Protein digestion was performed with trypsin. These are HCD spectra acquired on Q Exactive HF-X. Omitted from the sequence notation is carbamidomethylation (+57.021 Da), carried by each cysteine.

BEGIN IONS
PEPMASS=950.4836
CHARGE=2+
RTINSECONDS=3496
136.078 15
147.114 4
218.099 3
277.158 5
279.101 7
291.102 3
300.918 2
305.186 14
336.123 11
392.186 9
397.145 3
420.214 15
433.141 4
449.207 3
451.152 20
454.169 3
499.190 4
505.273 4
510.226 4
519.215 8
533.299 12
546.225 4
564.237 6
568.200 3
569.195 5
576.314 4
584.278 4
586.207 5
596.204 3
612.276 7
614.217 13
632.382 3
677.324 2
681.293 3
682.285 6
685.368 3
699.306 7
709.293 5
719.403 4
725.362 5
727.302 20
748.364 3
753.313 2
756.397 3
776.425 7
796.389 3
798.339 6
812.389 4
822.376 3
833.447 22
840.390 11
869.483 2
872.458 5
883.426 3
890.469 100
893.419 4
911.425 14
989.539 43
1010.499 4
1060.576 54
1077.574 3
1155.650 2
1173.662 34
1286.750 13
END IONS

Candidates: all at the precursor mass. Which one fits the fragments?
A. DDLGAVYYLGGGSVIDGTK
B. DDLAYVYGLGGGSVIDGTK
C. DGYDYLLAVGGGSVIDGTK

C; DGYDYLLAVGGGSVIDGTK. b and y ion matches: 9 for A, 12 for B and 19 for C.

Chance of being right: 0.99
Labelled peaks:
136.078  immonium Y
147.114  y1
277.158  internal YL
279.101  internal YD
305.186  y3
336.123  b3
392.186  internal DYL
420.214  y4
433.141  b4-18
451.152  b4
499.190  internal GYDY
505.273  internal DYLL
533.299  y5
596.204  b5-18
614.217  b5
699.306  a6
709.293  b6-18
719.403  y7
727.302  b6
776.425  y8
812.389  a7
822.376  b7-18
833.447  y9
840.390  b7
872.458  y10-18
883.426  a8
890.469  y10
893.419  b8-18
911.425  b8
989.539  y11
1010.499  b9
1060.576  y12
1155.650  y13-18
1173.662  y13
1286.750  y14